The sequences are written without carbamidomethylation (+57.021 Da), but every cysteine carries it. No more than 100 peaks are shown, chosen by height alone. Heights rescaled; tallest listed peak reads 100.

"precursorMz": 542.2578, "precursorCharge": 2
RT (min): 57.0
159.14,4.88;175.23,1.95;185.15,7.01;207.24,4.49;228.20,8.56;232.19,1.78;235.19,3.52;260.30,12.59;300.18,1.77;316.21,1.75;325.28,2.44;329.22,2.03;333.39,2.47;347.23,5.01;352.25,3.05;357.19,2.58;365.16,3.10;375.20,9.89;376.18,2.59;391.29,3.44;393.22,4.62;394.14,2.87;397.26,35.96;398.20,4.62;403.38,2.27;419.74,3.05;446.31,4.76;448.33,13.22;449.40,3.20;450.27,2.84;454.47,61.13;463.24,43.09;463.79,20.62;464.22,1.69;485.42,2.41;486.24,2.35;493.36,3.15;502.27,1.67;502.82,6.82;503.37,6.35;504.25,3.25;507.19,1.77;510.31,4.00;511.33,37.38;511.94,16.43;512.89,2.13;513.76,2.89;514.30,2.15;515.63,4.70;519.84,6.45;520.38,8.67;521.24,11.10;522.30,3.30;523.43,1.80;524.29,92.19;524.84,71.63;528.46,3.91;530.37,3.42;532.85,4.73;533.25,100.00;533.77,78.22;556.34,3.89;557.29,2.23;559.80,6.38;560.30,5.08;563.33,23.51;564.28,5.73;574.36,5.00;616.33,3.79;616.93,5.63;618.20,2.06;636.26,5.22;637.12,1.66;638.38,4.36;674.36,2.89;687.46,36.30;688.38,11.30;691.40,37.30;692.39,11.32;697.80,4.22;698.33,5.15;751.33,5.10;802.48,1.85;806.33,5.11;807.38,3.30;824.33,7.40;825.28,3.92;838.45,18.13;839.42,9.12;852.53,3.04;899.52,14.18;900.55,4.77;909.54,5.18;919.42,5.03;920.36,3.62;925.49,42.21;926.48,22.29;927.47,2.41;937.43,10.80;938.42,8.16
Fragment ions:
159.14,b2
228.20,b3-H2O
260.30,y2
375.20,b4-H2O
376.18,b4-H2O 13C
391.29,y3
393.22,b4
448.33,y4
449.40,y4 13C
463.24,y8++
521.24,b5
522.30,b5 13C
533.25,parent-H2O++
563.33,y5
564.28,y5 13C
618.20,b6-H2O
636.26,b6
637.12,b6 13C
674.36,y6-NH3
691.40,y6
692.39,y6 13C
806.33,b8-H2O
824.33,b8
825.28,b8 13C
838.45,y7
839.42,y7 13C
919.42,b9-H2O
925.49,y8
926.48,y8 13C
937.43,b9
938.42,b9 13C
Interpretation: GTSFQDGMLK
Estimated probability: 99%
Monoisotopic mass: 1082.5066 Da; Mass error: -5.2 ppm; Intensity explained: 39%; Backbone bonds with an ion: 8 of 9; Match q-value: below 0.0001; From protein: magnesium chelatase (AB1Y20_016567, A0AB34ICV3); Location: 220-229; Protein's organism: Prymnesium parvum

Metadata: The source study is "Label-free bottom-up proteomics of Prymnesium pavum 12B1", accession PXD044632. The analysed material came from Prymnesium parvum. Conditions of this sample: strain: 12B1; material: lyophilized cell pellet; extract: tryptic peptides (urea/SDS lysate). Proteins were digested with trypsin. Fragmentation: CID; instrument: Orbitrap Fusion. Expect fragment mass errors of up to 0.5 m/z.